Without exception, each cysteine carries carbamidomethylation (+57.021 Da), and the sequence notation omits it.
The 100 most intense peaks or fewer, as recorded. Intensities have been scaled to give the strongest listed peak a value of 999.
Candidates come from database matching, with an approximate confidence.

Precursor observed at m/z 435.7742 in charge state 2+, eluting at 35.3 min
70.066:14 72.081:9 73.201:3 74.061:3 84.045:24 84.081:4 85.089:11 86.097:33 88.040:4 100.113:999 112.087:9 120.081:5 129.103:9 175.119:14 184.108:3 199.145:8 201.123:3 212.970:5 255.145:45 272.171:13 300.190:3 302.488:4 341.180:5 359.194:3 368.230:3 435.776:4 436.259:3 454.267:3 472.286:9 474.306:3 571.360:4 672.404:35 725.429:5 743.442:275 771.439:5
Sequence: SIVLPVSR, 60%
Precursor neutral mass: 869.534 Da
Interpreted peaks:
70.066 immonium P
72.081 immonium V
86.097 immonium L/I
112.087 immonium R-NH3
175.119 y1
201.123 b2
300.190 b3
435.776 precursor++
571.360 y5

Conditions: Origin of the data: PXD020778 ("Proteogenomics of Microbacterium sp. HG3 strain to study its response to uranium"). The biological material was derived from Microbacterium sp. The sample: strain: HG3. For digestion, trypsin was used. The measurements were made on Q Exactive HF.